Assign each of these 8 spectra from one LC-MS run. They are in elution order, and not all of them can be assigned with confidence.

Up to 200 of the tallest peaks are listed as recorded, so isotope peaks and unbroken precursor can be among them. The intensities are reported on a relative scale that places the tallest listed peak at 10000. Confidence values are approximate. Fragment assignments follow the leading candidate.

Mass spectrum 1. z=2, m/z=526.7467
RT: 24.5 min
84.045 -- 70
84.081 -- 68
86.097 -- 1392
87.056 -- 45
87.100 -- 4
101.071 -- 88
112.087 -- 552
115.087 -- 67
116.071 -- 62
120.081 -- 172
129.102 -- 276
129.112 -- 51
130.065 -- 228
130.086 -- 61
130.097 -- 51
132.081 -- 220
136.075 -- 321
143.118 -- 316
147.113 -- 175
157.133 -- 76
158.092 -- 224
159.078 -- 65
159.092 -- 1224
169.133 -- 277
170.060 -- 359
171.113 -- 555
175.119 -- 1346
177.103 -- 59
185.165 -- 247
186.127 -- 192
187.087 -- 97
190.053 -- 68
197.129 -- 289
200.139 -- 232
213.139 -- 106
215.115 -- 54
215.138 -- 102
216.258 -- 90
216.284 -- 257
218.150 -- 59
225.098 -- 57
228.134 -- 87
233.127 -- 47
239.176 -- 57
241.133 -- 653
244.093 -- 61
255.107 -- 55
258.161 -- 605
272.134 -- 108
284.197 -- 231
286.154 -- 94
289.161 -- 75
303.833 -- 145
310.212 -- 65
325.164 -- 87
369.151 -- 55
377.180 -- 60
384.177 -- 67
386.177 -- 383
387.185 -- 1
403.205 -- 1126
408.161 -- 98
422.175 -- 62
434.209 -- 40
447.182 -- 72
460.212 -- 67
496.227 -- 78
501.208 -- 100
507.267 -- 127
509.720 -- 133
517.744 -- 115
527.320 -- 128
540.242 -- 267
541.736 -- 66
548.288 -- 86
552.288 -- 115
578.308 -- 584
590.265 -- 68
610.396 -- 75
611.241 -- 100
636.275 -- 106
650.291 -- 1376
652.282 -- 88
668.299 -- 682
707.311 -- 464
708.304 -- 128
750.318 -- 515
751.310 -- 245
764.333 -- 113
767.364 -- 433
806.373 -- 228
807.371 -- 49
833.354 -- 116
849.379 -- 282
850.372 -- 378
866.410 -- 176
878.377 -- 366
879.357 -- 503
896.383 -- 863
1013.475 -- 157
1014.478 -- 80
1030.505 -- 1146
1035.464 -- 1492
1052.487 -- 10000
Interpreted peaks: y1 +R at 175.119; y2 +N at 289.161; y3 +N at 403.205; y6 2+ +NLD(na) at 384.177; y7 +V at 866.410; b2 +WV at 286.154; b5 +NLD(na) at 650.291; b6 +N at 764.333; b7 +N at 878.377; y1-NH3 at 158.092; y2-NH3 at 272.134; y3-NH3 at 386.177; y5-NH3 at 636.275; y6-NH3 at 750.318; y7-NH3 at 849.379; a2 at 258.161; parent-H2O 2+ at 517.744; parent at 1052.487; L/I immonium at 86.097; N immonium at 87.056; R-NH3 immonium at 112.087; R immonium at 129.112; W immonium at 159.092; L/I immonium 13C at 87.100
ID: WVNLDNNR plus a sodium ion in place of a proton (+21.982 Da), site not determined (prob. 0.90)

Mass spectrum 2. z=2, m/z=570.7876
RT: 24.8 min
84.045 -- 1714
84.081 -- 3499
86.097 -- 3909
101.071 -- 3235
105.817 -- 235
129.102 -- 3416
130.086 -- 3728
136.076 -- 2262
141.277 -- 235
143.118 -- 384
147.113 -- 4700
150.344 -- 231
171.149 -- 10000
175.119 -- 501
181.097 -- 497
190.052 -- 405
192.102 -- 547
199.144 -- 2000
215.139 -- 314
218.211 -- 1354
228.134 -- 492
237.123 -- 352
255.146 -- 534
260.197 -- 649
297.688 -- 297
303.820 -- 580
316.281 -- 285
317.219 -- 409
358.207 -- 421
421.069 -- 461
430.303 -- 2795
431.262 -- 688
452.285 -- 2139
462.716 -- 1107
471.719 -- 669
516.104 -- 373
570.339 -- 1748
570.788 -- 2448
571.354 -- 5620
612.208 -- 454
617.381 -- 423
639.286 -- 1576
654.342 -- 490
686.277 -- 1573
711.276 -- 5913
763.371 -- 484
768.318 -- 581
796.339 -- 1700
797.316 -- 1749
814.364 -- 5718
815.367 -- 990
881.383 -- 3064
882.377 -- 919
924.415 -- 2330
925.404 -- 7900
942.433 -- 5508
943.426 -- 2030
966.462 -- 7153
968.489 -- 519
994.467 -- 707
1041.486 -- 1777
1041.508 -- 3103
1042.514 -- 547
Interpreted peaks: y1 +K at 147.113; y2 +L at 260.197; y3 +G at 317.219; y4 +L at 430.303; y6 +SD(na) at 654.342; y8 +QC(cam) at 942.433; y8 2+ at 471.719; y9 +V at 1041.508; b2 +VV at 199.144; b6 at 711.276; b8 +LG at 881.383; b9 +L at 994.467; y1-H2O at 129.102; y1-NH3 at 130.086; y8-H2O at 924.415; y8-NH3 at 925.404; y8-H2O 2+ at 462.716; a2 at 171.149; parent 2+ at 570.788; VQ internal at 228.134; Q-NH3 immonium at 84.045; K-NH3 immonium at 84.081; L/I immonium at 86.097; Q immonium at 101.071; y9 13C at 1042.514
ID: VVQC(cam)SDLGLK with a sodium ion in place of a proton (+21.982 Da) (unlocalised) (prob. 0.90)

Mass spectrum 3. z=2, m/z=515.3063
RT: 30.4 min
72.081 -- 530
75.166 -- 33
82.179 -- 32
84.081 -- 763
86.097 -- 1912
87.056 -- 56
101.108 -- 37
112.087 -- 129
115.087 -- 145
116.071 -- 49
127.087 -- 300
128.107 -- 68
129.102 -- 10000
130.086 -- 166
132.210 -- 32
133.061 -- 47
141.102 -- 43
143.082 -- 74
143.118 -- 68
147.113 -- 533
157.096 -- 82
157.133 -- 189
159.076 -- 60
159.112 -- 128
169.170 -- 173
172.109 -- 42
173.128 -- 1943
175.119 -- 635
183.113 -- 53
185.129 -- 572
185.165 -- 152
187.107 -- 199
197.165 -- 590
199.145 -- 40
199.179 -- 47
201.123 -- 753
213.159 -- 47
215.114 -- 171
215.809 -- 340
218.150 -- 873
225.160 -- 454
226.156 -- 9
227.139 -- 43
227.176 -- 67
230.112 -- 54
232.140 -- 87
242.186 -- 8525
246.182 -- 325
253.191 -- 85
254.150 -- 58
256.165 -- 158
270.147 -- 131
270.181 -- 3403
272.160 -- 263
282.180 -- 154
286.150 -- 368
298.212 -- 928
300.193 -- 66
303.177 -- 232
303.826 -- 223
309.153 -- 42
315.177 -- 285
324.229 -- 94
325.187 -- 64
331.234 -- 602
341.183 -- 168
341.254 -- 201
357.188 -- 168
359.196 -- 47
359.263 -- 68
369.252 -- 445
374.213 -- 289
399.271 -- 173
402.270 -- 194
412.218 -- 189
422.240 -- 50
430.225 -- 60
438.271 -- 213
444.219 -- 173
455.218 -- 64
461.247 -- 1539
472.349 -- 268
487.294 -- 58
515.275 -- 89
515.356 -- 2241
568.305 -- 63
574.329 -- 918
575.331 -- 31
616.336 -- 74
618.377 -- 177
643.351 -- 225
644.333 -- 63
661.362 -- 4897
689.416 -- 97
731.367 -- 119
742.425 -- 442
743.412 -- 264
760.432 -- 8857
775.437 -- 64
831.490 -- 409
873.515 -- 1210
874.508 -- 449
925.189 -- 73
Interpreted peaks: y1 +R at 175.119; y2 +G at 232.140; y3 +A at 303.177; y4 +A at 374.213; y5 +S at 461.247; y6 +L at 574.329; y7 +S at 661.362; y8 +V at 760.432; y9 +L at 873.515; b1 +(cam)-V at 157.096; b2 +L at 270.181; b3 +V at 369.252; y2-NH3 at 215.114; y3-NH3 at 286.150; y4-NH3 at 357.188; y5-NH3 at 444.219; y7-H2O at 643.351; y7-NH3 at 644.333; y8-H2O at 742.425; y8-NH3 at 743.412; b4-H2O at 438.271; a1 at 129.102; a2 at 242.186; a3 at 341.254; AA-CO internal at 115.087; AA internal at 143.082; SA internal at 159.076; VS-CO internal at 159.112; SL-CO internal at 173.128; SL-H2O internal at 183.113; LV-CO internal at 185.165; VS internal at 187.107; SL internal at 201.123; LV internal at 213.159; SAA internal at 230.112; LSA-H2O internal at 254.150; LSA internal at 272.160; LVS-H2O internal at 282.180; LVS internal at 300.193; V immonium at 72.081; L/I immonium at 86.097; R-NH3 immonium at 112.087; y6 13C at 575.331
ID: (cam)-VLVSLSAAGR (prob. 0.85)
Modifications: carbamidomethylation on the N-terminus
Chemical formula: C44H80N14O14
Cleavages seen: 9 of 9

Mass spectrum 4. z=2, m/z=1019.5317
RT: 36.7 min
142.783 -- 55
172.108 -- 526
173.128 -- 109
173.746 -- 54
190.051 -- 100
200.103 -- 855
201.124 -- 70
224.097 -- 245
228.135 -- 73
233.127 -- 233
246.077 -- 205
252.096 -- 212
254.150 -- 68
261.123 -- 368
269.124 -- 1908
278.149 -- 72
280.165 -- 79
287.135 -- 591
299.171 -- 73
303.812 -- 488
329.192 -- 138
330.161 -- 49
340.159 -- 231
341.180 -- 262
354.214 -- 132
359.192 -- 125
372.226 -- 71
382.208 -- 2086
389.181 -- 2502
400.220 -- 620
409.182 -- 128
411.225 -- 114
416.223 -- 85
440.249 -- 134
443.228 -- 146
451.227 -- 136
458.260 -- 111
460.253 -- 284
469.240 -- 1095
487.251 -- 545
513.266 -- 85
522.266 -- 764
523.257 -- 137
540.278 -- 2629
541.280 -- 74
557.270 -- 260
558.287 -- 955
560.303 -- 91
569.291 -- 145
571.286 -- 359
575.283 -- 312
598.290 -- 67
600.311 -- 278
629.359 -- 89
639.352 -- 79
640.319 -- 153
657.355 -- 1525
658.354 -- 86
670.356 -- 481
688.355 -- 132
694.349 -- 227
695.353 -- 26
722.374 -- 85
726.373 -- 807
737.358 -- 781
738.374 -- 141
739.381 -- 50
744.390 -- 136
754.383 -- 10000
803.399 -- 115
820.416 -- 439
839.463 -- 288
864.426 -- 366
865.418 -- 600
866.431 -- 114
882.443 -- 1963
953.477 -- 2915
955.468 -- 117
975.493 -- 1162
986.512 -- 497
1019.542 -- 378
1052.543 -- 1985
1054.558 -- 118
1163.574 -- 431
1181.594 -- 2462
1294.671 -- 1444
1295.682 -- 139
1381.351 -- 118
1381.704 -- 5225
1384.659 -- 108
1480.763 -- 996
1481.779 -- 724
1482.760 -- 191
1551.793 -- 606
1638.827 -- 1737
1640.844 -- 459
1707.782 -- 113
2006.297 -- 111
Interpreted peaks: y3 +GPR at 329.192; y4 +S at 416.223; y6 +PS at 600.311; y8 +PG at 754.383; y9 +Q at 882.443; y10 +A at 953.477; y11 +V at 1052.543; y12 +E at 1181.594; y13 +L at 1294.671; y14 +S at 1381.704; y15 +V at 1480.763; y16 +A at 1551.793; y17 +S at 1638.827; b2 +(cam)-AA at 200.103; b3 +S at 287.135; b4 +I at 400.220; b5 +S at 487.251; b6 +A at 558.287; b7 +V at 657.355; b8 +S at 744.390; b10 +LE at 986.512; y8-NH3 at 737.358; y9-H2O at 864.426; y9-NH3 at 865.418; y12-H2O at 1163.574; b3-H2O at 269.124; b4-H2O at 382.208; b5-H2O at 469.240; b6-H2O at 540.278; b7-H2O at 639.352; b8-H2O at 726.373; b9-H2O at 839.463; a2 at 172.108; a4 at 372.226; a7 at 629.359; SI-CO internal at 173.128; SI internal at 201.124; VAQ internal at 299.171; ASIS internal at 359.192; b6-H2O 13C at 541.280; b7 13C at 658.354; y13 13C at 1295.682
ID: (cam)-AASISAVSLEVAQPGPSSGPR (prob. 0.70)

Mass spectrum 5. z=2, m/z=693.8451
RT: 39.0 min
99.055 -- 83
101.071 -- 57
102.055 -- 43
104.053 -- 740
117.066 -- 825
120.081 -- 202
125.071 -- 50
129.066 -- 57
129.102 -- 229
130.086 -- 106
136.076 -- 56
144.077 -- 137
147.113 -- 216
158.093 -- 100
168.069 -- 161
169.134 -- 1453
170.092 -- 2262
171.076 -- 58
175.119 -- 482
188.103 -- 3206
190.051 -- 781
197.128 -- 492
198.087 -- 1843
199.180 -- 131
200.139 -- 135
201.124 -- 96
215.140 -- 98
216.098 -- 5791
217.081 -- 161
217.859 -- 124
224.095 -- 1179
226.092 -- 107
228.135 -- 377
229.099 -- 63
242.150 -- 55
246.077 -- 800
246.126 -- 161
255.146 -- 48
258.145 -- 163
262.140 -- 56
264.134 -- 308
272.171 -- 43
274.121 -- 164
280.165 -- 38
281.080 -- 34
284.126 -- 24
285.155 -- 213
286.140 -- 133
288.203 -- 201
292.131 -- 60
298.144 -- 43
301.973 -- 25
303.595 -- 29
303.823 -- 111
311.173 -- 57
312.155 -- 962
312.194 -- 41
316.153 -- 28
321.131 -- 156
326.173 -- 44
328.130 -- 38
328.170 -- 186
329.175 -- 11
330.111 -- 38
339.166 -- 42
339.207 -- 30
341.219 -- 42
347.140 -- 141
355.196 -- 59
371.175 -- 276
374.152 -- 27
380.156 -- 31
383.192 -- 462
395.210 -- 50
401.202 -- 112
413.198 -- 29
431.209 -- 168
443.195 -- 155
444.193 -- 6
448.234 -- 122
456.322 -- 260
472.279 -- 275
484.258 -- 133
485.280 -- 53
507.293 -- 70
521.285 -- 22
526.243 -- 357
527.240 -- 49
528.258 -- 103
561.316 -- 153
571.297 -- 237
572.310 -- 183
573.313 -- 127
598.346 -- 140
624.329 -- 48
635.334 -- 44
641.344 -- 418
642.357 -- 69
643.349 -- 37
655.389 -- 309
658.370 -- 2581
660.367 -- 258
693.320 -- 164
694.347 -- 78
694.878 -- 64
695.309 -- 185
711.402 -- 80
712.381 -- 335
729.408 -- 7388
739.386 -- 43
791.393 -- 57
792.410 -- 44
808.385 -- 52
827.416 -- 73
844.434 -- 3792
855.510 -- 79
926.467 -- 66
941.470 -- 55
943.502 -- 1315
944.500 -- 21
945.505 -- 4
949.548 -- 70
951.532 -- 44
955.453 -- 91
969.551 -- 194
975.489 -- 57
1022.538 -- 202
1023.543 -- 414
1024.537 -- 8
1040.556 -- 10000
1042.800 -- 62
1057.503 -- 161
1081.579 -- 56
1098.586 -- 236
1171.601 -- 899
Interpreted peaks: y1 +R at 175.119; y2 +L at 288.203; y3 +C(cam) at 448.234; y4 +L at 561.316; y5 +P at 658.370; y6 +A at 729.408; y7 +D at 844.434; y8 +V at 943.502; y9 +P at 1040.556; y10 +M at 1171.601; b2 +(cam)-SA at 216.098; b3 +M at 347.140; b4 +P at 444.193; y1-NH3 at 158.093; y3-NH3 at 431.209; y5-NH3 at 641.344; y6-NH3 at 712.381; y7-NH3 at 827.416; y9-H2O at 1022.538; b2-H2O at 198.087; a1 at 117.066; a2 at 188.103; PV-CO internal at 169.134; PV internal at 197.128; MP internal at 229.099; LC(cam)-CO internal at 246.126; LC(cam) internal at 274.121; DAP internal at 284.126; VDA internal at 286.140; PVD internal at 312.155; MPV internal at 328.170; PLC(cam) internal at 371.175; PVDA internal at 383.192; MPVD internal at 443.195; PLC(cam)L internal at 484.258; M immonium at 104.053; MPV internal 13C at 329.175; y8 13C at 944.500; y8 13C2 at 945.505
ID: (cam)-SAMPVDAPLC(cam)LR (prob. 0.70)

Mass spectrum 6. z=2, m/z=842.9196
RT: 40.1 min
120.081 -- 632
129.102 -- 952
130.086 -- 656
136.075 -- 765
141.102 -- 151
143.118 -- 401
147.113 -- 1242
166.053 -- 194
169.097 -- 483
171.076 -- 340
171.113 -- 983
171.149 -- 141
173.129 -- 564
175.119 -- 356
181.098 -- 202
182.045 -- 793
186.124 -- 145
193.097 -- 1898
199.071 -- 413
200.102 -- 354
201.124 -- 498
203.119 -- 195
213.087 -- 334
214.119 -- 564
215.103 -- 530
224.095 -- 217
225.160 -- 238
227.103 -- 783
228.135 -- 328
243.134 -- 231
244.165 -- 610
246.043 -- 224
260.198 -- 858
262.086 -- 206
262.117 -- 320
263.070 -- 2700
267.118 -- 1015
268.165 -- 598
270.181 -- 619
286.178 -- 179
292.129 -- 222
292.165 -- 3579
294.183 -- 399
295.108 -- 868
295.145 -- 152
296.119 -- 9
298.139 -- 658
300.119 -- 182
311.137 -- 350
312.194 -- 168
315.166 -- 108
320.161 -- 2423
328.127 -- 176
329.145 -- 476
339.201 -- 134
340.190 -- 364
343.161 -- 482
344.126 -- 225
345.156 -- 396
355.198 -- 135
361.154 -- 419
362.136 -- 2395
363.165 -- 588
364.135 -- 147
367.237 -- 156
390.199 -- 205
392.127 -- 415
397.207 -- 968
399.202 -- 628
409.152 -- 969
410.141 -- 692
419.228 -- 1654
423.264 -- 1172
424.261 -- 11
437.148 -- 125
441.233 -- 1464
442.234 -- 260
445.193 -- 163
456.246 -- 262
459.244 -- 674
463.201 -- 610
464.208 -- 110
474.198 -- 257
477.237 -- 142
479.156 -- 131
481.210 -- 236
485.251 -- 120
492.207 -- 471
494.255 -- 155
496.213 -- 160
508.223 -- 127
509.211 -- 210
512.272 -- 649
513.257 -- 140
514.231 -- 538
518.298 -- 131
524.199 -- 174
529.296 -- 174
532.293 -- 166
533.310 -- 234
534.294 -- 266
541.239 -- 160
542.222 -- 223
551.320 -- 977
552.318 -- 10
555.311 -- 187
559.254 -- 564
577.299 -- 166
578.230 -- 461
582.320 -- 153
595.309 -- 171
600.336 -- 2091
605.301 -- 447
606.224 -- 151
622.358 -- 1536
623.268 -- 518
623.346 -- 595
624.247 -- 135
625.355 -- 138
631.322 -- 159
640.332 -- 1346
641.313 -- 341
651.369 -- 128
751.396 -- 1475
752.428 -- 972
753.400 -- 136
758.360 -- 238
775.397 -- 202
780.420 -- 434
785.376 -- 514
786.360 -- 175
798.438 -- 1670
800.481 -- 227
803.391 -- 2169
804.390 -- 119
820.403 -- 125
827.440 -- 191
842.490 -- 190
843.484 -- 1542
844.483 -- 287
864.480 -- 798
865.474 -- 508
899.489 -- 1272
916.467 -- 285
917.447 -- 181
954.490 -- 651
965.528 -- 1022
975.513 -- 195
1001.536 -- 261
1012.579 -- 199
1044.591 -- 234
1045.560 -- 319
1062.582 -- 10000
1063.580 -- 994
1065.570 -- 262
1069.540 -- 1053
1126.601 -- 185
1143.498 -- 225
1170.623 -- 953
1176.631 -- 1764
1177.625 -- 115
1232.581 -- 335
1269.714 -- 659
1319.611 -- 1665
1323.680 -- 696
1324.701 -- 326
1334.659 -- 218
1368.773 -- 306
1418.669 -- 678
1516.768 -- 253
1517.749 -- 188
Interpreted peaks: y1 +K at 147.113; y2 +I at 260.198; y3 +Y at 423.264; y4 +Q at 551.320; y5 +A at 622.358; y6 +E at 751.396; y7 +L at 864.480; y8 +T at 965.528; y9 +P at 1062.582; y10 +N at 1176.631; y11 +F at 1323.680; b2 +VN(deam) at 215.103; b3 +M(ox) at 362.136; b4 +F at 509.211; y1-H2O at 129.102; y1-NH3 at 130.086; y4-H2O at 533.310; y4-NH3 at 534.294; y9-H2O at 1044.591; y9-NH3 at 1045.560; b3-CH4SO at 298.139; b3-H2O at 344.126; b5-CH4SO at 559.254; b5-NH3 at 606.224; a4 at 481.210; PTL-H2O internal at 294.183; EAQ-H2O internal at 311.137; PTL internal at 312.194; EAQ internal at 329.145; AQY internal at 363.165; M(ox)FN internal at 409.152; N(deam)M(ox)F internal at 410.141; PTLE internal at 441.233; EAQY internal at 492.207; PTLEA internal at 512.272; PTLEAQ internal at 640.332; F immonium at 120.081; Y immonium at 136.075; PTLE internal 13C at 442.234; y9 13C at 1063.580; y10 13C at 1177.625
ID: VN(deam)M(ox)FNPTLEAQYIK (prob. 0.85); alternatively VNM(ox)FNPTLEAQYIK via the M+1 peak (prob. 0.10)
Either deamidation, or the instrument picked a heavier isotope.
Modifications: deamidation on N2 and oxidation on M3
Chemical formula: C76H117N17O24S
Cleavages seen: 12 of 13

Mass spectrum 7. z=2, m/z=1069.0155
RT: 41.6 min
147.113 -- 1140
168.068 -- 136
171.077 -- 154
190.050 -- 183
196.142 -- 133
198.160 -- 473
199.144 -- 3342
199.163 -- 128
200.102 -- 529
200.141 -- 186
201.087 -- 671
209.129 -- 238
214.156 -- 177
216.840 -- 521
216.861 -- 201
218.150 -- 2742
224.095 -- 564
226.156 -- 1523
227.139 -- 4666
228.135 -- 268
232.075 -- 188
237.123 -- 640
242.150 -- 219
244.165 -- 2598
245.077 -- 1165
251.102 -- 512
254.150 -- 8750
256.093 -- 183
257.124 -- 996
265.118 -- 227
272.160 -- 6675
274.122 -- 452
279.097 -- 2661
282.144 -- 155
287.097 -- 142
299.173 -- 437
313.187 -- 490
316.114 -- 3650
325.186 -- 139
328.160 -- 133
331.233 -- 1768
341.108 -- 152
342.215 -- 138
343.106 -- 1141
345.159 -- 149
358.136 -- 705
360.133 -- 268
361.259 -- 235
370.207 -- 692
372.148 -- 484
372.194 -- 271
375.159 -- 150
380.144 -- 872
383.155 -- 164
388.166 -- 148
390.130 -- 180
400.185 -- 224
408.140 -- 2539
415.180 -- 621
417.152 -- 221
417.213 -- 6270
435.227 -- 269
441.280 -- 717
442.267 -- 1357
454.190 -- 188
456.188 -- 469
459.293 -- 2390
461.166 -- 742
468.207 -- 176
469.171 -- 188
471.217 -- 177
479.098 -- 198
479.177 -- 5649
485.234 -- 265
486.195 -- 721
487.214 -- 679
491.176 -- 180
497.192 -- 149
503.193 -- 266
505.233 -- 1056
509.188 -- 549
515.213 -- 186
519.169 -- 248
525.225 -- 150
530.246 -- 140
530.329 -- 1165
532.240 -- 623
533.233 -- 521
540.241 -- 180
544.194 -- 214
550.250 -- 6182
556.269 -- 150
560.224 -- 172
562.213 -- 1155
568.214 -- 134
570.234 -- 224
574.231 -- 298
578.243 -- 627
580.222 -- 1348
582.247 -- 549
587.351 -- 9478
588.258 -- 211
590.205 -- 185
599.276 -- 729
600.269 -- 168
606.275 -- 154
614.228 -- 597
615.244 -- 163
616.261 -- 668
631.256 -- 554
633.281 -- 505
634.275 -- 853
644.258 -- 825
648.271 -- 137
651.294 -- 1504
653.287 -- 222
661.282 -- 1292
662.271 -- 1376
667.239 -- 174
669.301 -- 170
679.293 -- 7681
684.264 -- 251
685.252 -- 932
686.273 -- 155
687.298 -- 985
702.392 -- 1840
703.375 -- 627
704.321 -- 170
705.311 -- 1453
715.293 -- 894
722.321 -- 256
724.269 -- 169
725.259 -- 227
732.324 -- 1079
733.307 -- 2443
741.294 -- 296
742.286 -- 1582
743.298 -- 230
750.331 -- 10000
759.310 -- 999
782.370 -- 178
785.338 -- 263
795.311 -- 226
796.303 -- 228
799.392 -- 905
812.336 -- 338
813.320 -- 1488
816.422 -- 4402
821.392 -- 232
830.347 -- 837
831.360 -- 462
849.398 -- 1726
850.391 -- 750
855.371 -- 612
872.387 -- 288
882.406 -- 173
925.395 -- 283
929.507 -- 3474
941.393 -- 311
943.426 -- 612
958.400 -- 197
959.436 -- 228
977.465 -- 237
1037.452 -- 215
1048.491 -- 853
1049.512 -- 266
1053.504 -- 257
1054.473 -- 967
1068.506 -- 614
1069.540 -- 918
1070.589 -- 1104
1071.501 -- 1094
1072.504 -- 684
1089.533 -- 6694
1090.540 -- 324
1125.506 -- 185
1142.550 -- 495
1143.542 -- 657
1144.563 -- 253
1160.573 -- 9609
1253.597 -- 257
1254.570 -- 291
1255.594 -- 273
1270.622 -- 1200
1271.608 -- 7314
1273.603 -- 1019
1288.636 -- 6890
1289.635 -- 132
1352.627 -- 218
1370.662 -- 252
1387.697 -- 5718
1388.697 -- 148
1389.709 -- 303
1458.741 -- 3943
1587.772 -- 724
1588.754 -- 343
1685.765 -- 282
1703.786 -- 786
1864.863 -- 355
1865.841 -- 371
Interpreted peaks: y1 +K at 147.113; y2 +A at 218.150; y3 +I at 331.233; y4 +Q at 459.293; y5 +A at 530.329; y6 +G at 587.351; y8 +ND at 816.422; y9 +L at 929.507; y10 +C(cam) at 1089.533; y11 +A at 1160.573; y12 +Q at 1288.636; y13 +V at 1387.697; y14 +A at 1458.741; y15 +E at 1587.772; b2 +(cam)-LT at 272.160; b3 +Y at 435.227; b4 +D at 550.250; b5 +E at 679.293; b6 +A at 750.331; b7 +V at 849.398; b8 +Q at 977.465; b9 +A at 1048.491; y2-H2O at 200.141; y4-H2O at 441.280; y4-NH3 at 442.267; y8-NH3 at 799.392; y11-NH3 at 1143.542; y12-H2O at 1270.622; y12-NH3 at 1271.608; y13-NH3 at 1370.662; y16-NH3 at 1685.765; b2-H2O at 254.150; b3-H2O at 417.213; b4-H2O at 532.240; b5-H2O at 661.282; b6-H2O at 732.324; a2 at 244.165; a5 at 651.294; QA internal at 200.102; EA internal at 201.087; QI-CO internal at 214.156; VQ internal at 228.135; AC(cam) internal at 232.075; TY-CO internal at 237.123; QI internal at 242.150; DE internal at 245.077; YD-CO internal at 251.102; GAQ internal at 257.124; TY internal at 265.118; C(cam)L internal at 274.122; YD internal at 279.097; NDG internal at 287.097; AVQ internal at 299.173; AQI internal at 313.187; DEA internal at 316.114; AC(cam)L internal at 345.159; NDGA internal at 358.136; QAC(cam) internal at 360.133; AVQA internal at 370.207; DGAQ internal at 372.148; TYD internal at 380.144; C(cam)LN internal at 388.166; YDE-H2O internal at 390.130; LNDG internal at 400.185; YDE internal at 408.140; DEAV internal at 415.180; YDEA internal at 479.177; C(cam)LND internal at 503.193; TYDE internal at 509.188; y10 13C at 1090.540; y12 13C at 1289.635; y13 13C at 1388.697
ID: (cam)-LTYDEAVQAC(cam)LNDGAQIAK (prob. 0.50)

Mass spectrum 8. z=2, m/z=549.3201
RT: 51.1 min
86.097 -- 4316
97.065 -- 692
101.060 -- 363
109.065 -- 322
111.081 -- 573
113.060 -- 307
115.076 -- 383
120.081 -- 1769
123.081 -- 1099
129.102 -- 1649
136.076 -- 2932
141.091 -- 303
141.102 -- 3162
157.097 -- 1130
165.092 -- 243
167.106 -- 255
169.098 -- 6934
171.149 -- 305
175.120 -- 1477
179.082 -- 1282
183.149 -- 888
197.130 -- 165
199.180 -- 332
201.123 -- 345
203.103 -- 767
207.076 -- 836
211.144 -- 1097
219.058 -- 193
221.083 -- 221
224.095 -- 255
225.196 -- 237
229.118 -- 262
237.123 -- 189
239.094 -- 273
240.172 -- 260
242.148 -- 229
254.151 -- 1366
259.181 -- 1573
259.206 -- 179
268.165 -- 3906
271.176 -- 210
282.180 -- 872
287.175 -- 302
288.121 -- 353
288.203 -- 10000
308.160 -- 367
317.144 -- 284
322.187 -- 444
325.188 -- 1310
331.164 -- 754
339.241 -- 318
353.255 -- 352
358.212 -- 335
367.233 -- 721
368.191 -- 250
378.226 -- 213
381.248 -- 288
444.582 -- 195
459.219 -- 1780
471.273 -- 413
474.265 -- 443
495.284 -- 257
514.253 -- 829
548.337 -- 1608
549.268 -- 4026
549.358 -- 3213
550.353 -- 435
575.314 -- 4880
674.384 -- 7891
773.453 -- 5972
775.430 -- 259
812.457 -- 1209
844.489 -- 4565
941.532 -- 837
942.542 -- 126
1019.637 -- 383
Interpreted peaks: y1 +R at 175.120; y2 +L at 288.203; y4 +AD at 474.265; y5 +T at 575.314; y6 +V at 674.384; y7 +V at 773.453; y8 +A at 844.489; y9 +P at 941.532; y9 2+ at 471.273; b1 +(carb)-L at 157.097; b2 +P at 254.151; b3 +A at 325.188; y2-NH3 at 271.176; y7-H2O 2+ at 378.226; a1 at 129.102; PA-CO internal at 141.102; PA internal at 169.098; VT internal at 201.123; DL internal at 229.118; PAV internal at 268.165; TAD internal at 288.121; PAVV internal at 367.233; L/I immonium at 86.097; y9 13C at 942.542
ID: (carb)-LPAVVTADLR (prob. 0.85)
Modifications: carbamylation on the N-terminus
Chemical formula: C48H84N14O15
Cleavages seen: 8 of 9

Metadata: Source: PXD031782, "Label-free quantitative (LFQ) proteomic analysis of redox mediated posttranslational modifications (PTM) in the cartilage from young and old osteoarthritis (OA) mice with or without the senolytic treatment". The specimen is from Mus musculus. Cartilage digested with hyaluronidase and collagenase, sequential 1 M NaCl then guanidine HCl extraction, SDS-PAGE and trypsin digestion; label-free LC-MS/MS on Q Exactive HF with open search for oxidative PTMs. The sample: strain: C57BL/6; material: knee joint cartilage; health: osteoarthritis (anterior cruciate ligament transection). Proteins were subjected to digestion with trypsin. The peptides were measured on Q Exactive HF.